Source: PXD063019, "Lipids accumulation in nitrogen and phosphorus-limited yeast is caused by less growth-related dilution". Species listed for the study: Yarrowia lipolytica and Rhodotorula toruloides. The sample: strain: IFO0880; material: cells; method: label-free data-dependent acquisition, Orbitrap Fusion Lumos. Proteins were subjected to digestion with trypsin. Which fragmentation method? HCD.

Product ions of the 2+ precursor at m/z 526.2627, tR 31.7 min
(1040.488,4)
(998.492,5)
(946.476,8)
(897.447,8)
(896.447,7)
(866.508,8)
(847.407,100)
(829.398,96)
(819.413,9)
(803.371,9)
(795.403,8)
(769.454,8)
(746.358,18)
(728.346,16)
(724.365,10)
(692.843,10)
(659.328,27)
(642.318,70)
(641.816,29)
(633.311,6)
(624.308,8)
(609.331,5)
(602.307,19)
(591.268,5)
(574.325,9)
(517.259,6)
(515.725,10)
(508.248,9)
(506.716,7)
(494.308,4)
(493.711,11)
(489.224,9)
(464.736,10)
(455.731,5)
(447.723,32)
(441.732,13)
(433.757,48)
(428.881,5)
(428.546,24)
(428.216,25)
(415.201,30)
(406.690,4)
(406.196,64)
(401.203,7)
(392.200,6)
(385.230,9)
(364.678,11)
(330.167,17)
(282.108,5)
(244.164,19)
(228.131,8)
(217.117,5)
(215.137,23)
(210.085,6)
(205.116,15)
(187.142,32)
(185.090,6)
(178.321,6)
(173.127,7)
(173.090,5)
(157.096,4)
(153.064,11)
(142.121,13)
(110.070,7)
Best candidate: RNMSLGSTVS - confident
Modified residues: none; Monoisotopic mass: 1050.5128 Da; Mass error: -1.8 ppm; Matched intensity: 37%; Neutral mass: 1050.511 Da; Cleavage: one end was not made by the enzyme; Stretches of unproven order: R1-S4
Labelled peaks: 205.12 [y2+], 330.17 [b6++], 364.68 [b7-H2O++], 415.20 [b8-H2O++], 464.74 [b9-H2O++], 489.22 [b4+], 517.26 [precursor-H2O++], 602.31 [b5+], 659.33 [b6+], 728.35 [b7-H2O+], 746.36 [b7+], 819.41 [a8+], 829.40 [b8-H2O+], 847.41 [b8+], 946.48 [b9+]